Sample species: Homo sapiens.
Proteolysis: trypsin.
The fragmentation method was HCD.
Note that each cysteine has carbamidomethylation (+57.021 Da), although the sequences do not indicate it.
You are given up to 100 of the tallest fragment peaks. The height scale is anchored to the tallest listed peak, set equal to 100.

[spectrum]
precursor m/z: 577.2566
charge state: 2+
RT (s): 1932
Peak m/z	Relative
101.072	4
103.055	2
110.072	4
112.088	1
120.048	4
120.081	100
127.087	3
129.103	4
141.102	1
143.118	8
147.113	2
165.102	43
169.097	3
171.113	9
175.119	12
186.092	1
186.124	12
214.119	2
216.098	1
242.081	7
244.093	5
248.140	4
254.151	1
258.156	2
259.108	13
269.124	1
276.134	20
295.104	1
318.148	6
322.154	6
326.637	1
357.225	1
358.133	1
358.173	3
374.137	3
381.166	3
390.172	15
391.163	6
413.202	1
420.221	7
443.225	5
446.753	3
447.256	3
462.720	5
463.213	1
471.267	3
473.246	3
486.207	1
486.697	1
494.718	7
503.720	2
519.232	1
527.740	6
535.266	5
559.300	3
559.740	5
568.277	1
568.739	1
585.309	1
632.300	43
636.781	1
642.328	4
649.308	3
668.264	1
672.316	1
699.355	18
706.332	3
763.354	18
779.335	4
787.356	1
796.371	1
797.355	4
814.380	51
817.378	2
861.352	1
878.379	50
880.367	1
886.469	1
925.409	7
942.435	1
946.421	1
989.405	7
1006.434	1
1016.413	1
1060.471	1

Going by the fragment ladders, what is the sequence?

Given a precursor m/z of 577.2566 and a charge of 2+, the neutral mass equals 1152.499 Da.

With water plus a proton (19.018) as the starting point, the y ladder from the C-terminus reads:
y1 175.119: +156.101 = R
y2 322.154: +147.035 = M(+15.99)
y4 535.266: +213.112 = a gap that fits G + R, or N + V (order open)
y5 649.308: +114.042 = N
y6 706.332: +57.024 = G
y7 763.354: +57.022 = G
y8 878.379: +115.025 = D
y9 1006.434: +128.055 = Q
From the last y ion to the intact peptide (MH+): 147.07 = F

b series, read from the N-terminus, starting from a proton (1.007):
b2 276.134: +275.127 = a gap that fits F + Q, or K + M(+15.99) (order open)
b3 391.163: +115.029 = D

Sequence with mass gaps: FQDGGN{213.112}M(ox)R.

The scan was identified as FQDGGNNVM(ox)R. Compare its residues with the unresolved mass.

NV weighs 213.111, for the gap of 213.112.
Whole peptide: calculated 1152.498 Da, measured 1152.499.

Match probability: 0.99
Peak annotations:
Imm-Q: 101.07
Imm-R-NH3: 112.09
Imm-F: 120.08
y1: 175.12
int NV-CO: 186.12
int NV: 214.12
int QD-CO: 216.10
int QD: 244.09
a2: 248.14
y2-CH4SO: 258.16
b2-NH3: 259.11
b2: 276.13
y2: 322.15
y3-CH4SO: 357.23
int QDGG: 358.13
b3-NH3: 374.14
b3: 391.16
y4-CH4SO: 471.27
y9-H2O++: 494.72
y9++: 503.72
y4: 535.27
p-NH3++: 568.74
y5-CH4SO: 585.31
y6-CH4SO: 642.33
y5: 649.31
y7-CH4SO: 699.36
y6: 706.33
y7: 763.35
y8-CH4SO: 814.38
y8-NH3: 861.35
y8: 878.38
y9-CH4SO: 942.44
y9-NH3: 989.41
y9: 1006.43